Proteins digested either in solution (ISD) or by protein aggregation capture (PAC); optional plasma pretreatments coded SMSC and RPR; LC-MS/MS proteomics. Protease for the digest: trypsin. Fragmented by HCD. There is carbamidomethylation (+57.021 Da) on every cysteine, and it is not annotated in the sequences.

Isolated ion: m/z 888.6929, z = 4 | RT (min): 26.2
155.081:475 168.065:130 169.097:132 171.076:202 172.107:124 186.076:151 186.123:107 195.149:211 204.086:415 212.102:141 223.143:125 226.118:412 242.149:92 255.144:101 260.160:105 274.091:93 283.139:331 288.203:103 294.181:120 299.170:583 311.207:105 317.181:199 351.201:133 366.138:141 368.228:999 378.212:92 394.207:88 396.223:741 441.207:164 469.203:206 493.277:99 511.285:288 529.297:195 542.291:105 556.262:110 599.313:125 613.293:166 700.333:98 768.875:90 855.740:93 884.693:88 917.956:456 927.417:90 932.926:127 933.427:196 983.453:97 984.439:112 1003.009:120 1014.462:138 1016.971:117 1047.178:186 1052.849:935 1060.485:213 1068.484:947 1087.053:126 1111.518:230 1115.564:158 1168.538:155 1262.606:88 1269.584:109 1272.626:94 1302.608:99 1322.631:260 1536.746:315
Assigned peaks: nothing assigned
ID: not identified
Observed mass: 3550.742 Da